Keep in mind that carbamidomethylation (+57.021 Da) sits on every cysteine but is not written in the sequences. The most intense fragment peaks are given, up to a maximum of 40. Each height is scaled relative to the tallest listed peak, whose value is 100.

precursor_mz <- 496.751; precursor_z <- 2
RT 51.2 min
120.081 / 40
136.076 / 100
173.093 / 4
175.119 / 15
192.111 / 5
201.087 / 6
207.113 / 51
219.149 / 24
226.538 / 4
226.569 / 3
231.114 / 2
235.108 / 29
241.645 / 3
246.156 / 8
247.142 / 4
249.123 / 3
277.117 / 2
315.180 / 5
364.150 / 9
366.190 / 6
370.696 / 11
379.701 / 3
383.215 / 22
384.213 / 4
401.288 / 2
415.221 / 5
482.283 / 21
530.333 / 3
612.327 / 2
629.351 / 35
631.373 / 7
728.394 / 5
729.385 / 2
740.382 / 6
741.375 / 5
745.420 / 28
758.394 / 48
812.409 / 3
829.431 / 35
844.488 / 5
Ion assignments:
m/z 175.12: y1 +R
m/z 246.16: y2 +A
m/z 383.22: y3 +H
m/z 482.28: y4 +V
m/z 241.65: y4^2
m/z 629.35: y5 +F
m/z 315.18: y5^2
m/z 758.39: y6 +E
m/z 379.70: y6^2
m/z 829.43: y7 +A
m/z 415.22: y7^2
m/z 235.11: b2 +YA
m/z 364.15: b3 +E
m/z 366.19: y3-NH3
m/z 612.33: y5-NH3
m/z 740.38: y6-H2O
m/z 741.38: y6-NH3
m/z 370.70: y6-H2O^2
m/z 812.41: y7-NH3
m/z 207.11: a2
m/z 173.09: int(AE-CO)
m/z 201.09: int(AE)
m/z 219.15: int(FV-CO)
m/z 247.14: int(FV)
m/z 249.12: int(EF-CO)
m/z 277.12: int(EF)
m/z 120.08: Imm-F
m/z 136.08: Imm-Y
Peptide candidates:
* YAEFVHAR (prob. 99%)
PTMs: none
Formula: C46H65N13O12
Calculated mass: 991.4876 Da
Explained intensity: 88%
Cleavages seen: 7 of 7
From protein: Rubrerythrin (CBS1_00155, A0ABX5QPG5)
Position in protein: 47-54
Measured neutral mass: 991.487 Da
Residues whose order the peaks leave open: none

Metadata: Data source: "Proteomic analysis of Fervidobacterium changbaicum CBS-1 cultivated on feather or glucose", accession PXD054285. The sample is from Fervidobacterium changbaicum. Sample details: strain: CBS-1; genome: CP026721. Peptides were generated by digestion with trypsin. Instrument = Orbitrap Exploris 480.